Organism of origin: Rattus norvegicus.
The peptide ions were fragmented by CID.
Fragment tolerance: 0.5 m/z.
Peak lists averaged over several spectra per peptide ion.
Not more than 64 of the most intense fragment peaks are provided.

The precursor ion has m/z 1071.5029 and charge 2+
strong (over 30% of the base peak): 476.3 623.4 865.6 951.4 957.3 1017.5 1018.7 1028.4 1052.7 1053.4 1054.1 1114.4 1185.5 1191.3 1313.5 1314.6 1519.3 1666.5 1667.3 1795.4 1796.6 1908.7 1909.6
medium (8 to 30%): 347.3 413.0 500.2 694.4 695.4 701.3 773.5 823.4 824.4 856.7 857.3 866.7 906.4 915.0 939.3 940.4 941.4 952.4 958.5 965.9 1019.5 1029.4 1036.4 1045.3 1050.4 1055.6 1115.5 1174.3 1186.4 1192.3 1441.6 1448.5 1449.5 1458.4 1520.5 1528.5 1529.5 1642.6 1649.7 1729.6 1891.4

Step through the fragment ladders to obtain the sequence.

The precursor, m/z 1071.5029 with charge state 2+, has neutral mass 2140.991 Da.

For the y series, read from the C-terminus and start from water plus a proton (19.018):
y(n) 347.3: +328.3 = residues not identified by this step
y(n) 476.3: +129.0 = E
y(n) 623.4: +147.1 = F
y(n) 694.4: +71.0 = A
y(n) 823.4: +129.0 = E
y(n) 951.4: +128.0 = K/Q
y(n) 1114.4: +163.0 = Y
y(n) 1185.5: +71.1 = A
y(n) 1313.5: +128.0 = K/Q
y(n) 1441.6: +128.1 = K/Q
y(n) 1528.5: +86.9 = S
y(n) 1642.6: +114.1 = N
y(n) 1729.6: +87.0 = S
Final y -> MH+: 412.4 = residues not identified by this step

The b series goes from the N-terminus, and its starting value is a proton (1.007):
b(n) 413.0: +412.0 = residues not identified by this step
b(n) 500.2: +87.2 = S
b(n) 701.3: +201.1 = tentatively N + S, order unknown
b(n) 957.3: +256.0 = a mass that would fit K/Q + K/Q
b(n) 1028.4: +71.1 = A
b(n) 1191.3: +162.9 = Y
b(n) 1448.5: +257.2 = tentatively A + W, or E + K/Q, or R + T, order unknown
b(n) 1519.3: +70.8 = A
b(n) 1666.5: +147.2 = F
b(n) 1795.4: +128.9 = E
b(n) 1908.7: +113.3 = L/I
Interval from the last b ion to the full peptide (MH+ less H2O): 215.3 = tentatively K/Q + S, or N + T, order unknown

Reading, N- to C-terminus: <412.0>SNS(K/Q)(K/Q)AY(K/Q)EAFEL<215.3> (unresolved stretches are given as masses). Any L could be I.

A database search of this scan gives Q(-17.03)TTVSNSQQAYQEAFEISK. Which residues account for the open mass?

Q(-17.03)TTV accounts for the 412.0 gap (calc. 412.196).
SK accounts for the 215.3 gap (calc. 215.127).
Peptide mass: 2140.991 Da (calculated).

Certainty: very strong, 99%
Identified fragments: [(347.3, "y3"), (413.0, "b4"), (476.3, "y4"), (500.2, "b5"), (623.4, "y5"), (694.4, "y6"), (695.4, "y6 13C"), (701.3, "b7"), (823.4, "y7"), (824.4, "y7 13C"), (865.6, "y15++"), (915.0, "y16++"), (939.3, "b9-H2O"), (951.4, "y8"), (952.4, "y8 13C"), (957.3, "b9"), (1028.4, "b10"), (1029.4, "b10 13C"), (1114.4, "y9"), (1115.5, "y9 13C"), (1174.3, "b11-NH3"), (1185.5, "y10"), (1186.4, "y10 13C"), (1191.3, "b11"), (1192.3, "b11 13C"), (1313.5, "y11"), (1314.6, "y11 13C"), (1441.6, "y12"), (1448.5, "b13"), (1449.5, "b13 13C"), (1519.3, "b14"), (1520.5, "b14 13C"), (1528.5, "y13"), (1529.5, "y13 13C"), (1642.6, "y14"), (1649.7, "b15-NH3"), (1666.5, "b15"), (1667.3, "b15 13C"), (1729.6, "y15"), (1795.4, "b16"), (1796.6, "b16 13C"), (1908.7, "b17"), (1909.6, "b17 13C")]